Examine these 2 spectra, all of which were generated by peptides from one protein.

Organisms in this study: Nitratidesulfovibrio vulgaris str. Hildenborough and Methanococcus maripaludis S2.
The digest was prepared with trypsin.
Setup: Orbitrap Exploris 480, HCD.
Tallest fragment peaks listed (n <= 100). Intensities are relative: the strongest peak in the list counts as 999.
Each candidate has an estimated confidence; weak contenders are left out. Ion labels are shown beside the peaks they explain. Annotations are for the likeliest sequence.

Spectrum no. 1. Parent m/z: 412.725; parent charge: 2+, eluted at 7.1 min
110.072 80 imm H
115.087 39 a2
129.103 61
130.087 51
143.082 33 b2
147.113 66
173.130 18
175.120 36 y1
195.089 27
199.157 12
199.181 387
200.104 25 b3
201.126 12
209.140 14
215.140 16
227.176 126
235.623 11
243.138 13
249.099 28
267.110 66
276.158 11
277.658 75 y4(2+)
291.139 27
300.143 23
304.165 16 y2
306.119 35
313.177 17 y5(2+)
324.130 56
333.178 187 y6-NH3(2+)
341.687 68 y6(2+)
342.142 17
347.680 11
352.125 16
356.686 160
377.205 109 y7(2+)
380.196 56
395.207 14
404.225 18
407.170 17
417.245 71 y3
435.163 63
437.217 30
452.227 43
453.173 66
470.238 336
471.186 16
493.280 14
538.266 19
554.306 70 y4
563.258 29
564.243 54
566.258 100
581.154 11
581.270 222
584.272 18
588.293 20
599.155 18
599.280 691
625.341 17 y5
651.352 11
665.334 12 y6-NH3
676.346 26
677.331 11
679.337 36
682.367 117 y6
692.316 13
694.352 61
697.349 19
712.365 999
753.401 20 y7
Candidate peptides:
1. AAGAHIER, firm

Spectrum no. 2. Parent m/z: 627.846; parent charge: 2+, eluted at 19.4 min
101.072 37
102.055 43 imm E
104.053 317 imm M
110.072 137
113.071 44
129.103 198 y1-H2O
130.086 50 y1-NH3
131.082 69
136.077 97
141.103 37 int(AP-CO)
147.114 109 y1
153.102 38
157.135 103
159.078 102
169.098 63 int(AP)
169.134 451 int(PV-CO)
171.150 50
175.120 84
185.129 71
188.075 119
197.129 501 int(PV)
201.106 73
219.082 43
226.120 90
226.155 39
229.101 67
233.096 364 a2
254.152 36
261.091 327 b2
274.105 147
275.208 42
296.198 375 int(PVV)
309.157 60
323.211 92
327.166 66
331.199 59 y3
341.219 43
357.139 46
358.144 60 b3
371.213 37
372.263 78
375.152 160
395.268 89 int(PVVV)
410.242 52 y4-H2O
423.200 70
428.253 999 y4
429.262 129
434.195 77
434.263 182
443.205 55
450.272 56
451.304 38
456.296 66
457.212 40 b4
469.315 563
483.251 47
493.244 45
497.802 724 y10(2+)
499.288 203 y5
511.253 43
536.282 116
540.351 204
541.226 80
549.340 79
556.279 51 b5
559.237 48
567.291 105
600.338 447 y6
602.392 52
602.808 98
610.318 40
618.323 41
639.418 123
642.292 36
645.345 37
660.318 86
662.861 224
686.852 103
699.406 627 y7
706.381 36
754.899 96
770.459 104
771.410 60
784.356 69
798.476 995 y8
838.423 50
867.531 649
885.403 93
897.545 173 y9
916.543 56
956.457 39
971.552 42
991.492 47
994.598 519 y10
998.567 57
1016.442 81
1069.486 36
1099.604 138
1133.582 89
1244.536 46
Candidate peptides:
1. MEPVVVTAPPSK, firm
Likely also present: TGDTPSPQTMPMVAPPKK [z=3] - b2 159.078, b3 274.105, y2 275.208, y3 372.263, b4 375.152, y4 469.315, y5 540.351, b6 559.237, y6 639.418, y7 770.459, b9 885.403, b10 1016.442, y10 1099.604, b12 1244.536

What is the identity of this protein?
3-phosphoshikimate 1-carboxyvinyltransferase (aroA, Q72EV5, Nitratidesulfovibrio vulgaris).

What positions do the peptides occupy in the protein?
MEPVVVTAPPSK (1-12), AAGAHIER (49-56).

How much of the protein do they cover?
Of the 439 residues in the protein, the peptides cover 20, or 5%.